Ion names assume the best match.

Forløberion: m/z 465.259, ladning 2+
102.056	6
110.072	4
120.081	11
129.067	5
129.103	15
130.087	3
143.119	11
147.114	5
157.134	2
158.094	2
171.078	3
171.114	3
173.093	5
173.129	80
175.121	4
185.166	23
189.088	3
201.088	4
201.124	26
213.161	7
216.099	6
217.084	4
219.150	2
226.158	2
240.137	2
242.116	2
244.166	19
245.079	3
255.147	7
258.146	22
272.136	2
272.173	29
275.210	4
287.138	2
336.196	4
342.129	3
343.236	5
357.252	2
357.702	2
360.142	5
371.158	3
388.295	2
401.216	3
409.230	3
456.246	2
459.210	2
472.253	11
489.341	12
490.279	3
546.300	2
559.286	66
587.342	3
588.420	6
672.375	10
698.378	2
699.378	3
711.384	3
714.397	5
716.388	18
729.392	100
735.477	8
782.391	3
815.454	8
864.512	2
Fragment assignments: y1 (175.121), y2 (272.173), y3 (401.216), y4 (472.253), y5 (559.286), y6 (672.375), y7 (729.392), b2 (201.124), b3 (258.146), y1-NH3 (158.094), y2-NH3 (255.147), y7-H2O (711.384), b3-H2O (240.137), a2 (173.129), int(LG-CO) (143.119), int(LG) (171.114), int(AE-CO) (173.093), int(AE) (201.088), E immonium (102.056)
ID: SLGISAEPR
Estimated probability: 99%
Other candidates: nothing close
Share of listed intensity explained: 63%
Backbone bonds with an ion: 7 of 8
Source protein: Glycolate oxidase iron-sulfur subunit (C3Y92_09505, A0A4P6HKI9)
Position in protein: 334-342
Order not fixed by the main ion series: S1-L2
Likely co-fragmented peptide: IVETEIPK (2+, m/z 464.77): y1 (147.114), b2 (213.161), y2 (244.166), y3 (357.252), y5 (587.342), y6 (716.388), y7 (815.454)

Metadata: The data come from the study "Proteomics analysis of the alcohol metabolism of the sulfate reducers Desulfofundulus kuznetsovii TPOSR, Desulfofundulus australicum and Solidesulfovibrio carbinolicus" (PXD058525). Conditions of this sample: material: cells; genotype: wild type; treatment: electron donor: methanol; dose: 20 mM; medium: sulfate basal medium with cobalt and vitamin B12; time: mid-exponential phase. Protease: trypsin. Setup: Orbitrap Exploris 480, HCD.